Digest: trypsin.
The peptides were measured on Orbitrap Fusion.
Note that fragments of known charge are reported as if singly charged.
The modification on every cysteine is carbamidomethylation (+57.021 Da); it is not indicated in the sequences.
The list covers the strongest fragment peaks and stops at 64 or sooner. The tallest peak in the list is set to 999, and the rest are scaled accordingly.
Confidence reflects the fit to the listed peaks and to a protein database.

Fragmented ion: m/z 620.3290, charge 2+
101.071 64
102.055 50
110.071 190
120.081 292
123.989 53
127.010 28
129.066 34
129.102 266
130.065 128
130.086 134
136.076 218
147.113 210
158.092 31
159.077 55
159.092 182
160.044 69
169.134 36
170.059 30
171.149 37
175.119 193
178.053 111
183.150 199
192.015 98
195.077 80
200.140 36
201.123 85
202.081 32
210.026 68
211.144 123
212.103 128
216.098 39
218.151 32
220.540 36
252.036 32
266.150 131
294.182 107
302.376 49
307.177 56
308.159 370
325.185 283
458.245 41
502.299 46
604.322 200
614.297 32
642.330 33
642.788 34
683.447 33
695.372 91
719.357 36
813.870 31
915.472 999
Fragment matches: y1 = 175.119; y5 = 604.322; y6 = 719.357; y8 = 915.472; y8²⁺ = 458.245; b2 = 212.103; b3 = 325.185; y1-NH3 = 158.092; b2-NH3 = 195.077; b3-H2O = 307.177; b3-NH3 = 308.159; PI-CO internal = 183.150; PI internal = 211.144
Plausible peptides: {"NPIPVDGICVR": "near certain"}
Elemental formula: C53H90N16O16S
Theoretical neutral mass: 1238.6441 Da
Precursor mass error: -0.6 ppm
Bonds covered: 5 of 10
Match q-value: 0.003
Precursor neutral mass: 1238.643 Da
Stretches of unproven order: N1-P2, P4-V5, G7-V10